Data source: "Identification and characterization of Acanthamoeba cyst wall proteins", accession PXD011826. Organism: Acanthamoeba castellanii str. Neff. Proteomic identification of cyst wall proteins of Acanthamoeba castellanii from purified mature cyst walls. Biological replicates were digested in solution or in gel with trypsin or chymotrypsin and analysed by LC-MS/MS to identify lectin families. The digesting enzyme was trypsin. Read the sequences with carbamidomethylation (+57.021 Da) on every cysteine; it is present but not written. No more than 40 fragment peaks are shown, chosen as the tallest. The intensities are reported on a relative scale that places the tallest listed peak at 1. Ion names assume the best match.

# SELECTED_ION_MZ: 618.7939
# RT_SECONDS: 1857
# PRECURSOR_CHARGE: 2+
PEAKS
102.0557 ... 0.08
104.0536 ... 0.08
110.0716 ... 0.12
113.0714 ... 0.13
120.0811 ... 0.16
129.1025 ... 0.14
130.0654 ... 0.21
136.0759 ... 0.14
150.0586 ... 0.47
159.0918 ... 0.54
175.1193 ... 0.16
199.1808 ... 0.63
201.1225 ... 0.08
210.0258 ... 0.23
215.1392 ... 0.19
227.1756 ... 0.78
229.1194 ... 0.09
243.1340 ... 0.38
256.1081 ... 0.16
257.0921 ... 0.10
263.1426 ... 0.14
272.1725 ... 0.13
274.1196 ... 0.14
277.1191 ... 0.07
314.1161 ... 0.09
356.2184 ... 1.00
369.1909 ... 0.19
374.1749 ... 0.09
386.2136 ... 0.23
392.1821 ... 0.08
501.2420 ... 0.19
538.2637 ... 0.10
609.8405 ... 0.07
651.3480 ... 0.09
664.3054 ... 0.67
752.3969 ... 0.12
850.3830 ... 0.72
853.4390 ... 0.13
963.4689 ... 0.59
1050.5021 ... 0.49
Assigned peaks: Y immonium 136.0759 | W immonium 159.0918 | y1 175.1193 | internal-SL 201.1225 | b2-H2O 256.1081 | y2 272.1725 | b2 274.1196 | b3-H2O 369.1909 | y3 386.2136 | y4 501.2420 | y5 664.3054 | y6 850.3830 | y7 963.4689 | y8 1050.5021
Assignment: WSLWYDNPR
Est. probability: 99%
Elemental formula: C59H77N15O15
Explained intensity: 43%
From protein: mRNA cap-binding protein (ACA1_069320, L8HF00)
Order not shown by the fragments: none